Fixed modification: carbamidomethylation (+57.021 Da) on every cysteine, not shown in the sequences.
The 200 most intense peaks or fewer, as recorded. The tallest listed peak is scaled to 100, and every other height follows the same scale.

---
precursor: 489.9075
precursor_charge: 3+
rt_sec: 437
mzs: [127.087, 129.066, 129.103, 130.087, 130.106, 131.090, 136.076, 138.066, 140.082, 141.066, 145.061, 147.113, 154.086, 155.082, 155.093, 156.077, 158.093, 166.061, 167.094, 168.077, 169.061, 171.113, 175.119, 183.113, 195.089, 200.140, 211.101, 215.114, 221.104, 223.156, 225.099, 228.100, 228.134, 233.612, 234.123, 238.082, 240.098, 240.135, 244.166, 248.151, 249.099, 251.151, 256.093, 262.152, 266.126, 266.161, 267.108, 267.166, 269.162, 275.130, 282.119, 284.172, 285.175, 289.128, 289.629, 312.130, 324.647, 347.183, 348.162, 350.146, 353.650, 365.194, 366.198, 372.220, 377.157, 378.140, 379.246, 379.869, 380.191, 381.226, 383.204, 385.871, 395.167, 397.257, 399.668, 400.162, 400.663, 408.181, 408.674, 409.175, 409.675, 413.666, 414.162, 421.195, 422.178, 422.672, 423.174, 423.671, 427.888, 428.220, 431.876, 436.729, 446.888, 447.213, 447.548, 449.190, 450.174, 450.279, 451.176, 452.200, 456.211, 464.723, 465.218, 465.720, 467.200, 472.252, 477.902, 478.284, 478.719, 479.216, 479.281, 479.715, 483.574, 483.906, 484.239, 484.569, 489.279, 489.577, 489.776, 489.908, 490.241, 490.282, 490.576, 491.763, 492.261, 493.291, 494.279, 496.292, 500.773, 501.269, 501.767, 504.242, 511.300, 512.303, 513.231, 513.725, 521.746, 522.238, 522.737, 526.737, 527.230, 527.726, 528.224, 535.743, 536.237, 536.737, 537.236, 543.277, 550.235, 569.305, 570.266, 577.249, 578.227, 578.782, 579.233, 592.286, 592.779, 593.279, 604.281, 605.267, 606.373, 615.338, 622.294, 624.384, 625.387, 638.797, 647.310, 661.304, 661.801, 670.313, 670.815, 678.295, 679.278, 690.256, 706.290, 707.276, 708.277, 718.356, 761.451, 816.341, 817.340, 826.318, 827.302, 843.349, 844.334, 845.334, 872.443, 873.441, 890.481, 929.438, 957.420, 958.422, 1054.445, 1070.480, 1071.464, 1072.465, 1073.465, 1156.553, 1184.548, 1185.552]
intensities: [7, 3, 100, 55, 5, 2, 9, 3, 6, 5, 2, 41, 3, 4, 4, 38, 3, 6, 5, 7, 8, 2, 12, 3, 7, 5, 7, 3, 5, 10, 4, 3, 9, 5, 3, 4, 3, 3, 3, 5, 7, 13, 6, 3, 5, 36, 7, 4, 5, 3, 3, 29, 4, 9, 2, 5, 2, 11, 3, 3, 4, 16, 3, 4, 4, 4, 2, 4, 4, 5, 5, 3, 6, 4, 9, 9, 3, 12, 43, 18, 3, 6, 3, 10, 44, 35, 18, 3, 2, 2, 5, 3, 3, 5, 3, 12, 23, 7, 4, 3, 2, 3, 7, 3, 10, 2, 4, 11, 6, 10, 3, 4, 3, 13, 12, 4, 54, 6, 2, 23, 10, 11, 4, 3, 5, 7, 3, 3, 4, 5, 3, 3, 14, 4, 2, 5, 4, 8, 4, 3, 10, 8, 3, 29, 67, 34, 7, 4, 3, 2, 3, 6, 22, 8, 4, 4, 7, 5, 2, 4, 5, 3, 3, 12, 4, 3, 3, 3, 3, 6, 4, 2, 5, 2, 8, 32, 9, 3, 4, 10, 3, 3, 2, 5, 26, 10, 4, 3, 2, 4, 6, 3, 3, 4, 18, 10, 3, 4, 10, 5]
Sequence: KYSCDRSSSIHK - 0.90
Molecular formula: C60H98N20O21S; Calculated monoisotopic mass: 1466.6936 Da; Mass error: +4.8 ppm; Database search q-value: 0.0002; Protein match: Dystonin (DST, Q03001); Residues: 831-842; Species: Homo sapiens; Stretches of unproven order: Y2-S9
Annotation:
y1-H2O 129.103
b9++ 536.237
y1-NH3 130.087
y1 147.113
y2-H2O 266.161
b9++ 13C 536.737
y2 284.172
precursor+++ 489.908
b9 1071.464
precursor-H2O+++ 483.906
precursor-H2O+++ 13C 484.239
precursor+++ 13C 490.241
b10 1184.548
b9 13C 1072.465
b9-H2O++ 527.230
immonium Y 136.076
b9-H2O++ 13C 527.726
b10++ 592.779
b9++ 13C2 537.236
y11++ 670.313
y1-H2O 13C 130.106
b10 13C 1185.552
y11+++ 447.213
b10++ 13C 593.279
y3 397.257
precursor+++ 13C2 490.576
precursor-H2O+++ 13C2 484.569
a10 1156.553
y2 13C 285.175
y2-H2O 13C 267.166
y11++ 13C 670.815
y11-NH3++ 661.801
b11++ 661.304
b9-NH3 1054.445
y11+++ 13C 447.548
b9 13C2 1073.465
b9-H2O++ 13C2 528.224
y1-NH3 13C 131.090
y3-H2O 379.246

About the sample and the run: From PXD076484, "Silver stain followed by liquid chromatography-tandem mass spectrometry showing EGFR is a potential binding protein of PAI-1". The sample was taken from Homo sapiens. Experimental condition: strain: Panc-1; material: pancreatic ductal adenocarcinoma cells; treatment: pull-down with bait Flag-PAI-1; extract: anti-Flag immunoprecipitate. The digest was prepared with trypsin. Peptides were fragmented with HCD and the spectra were recorded on Q Exactive Plus.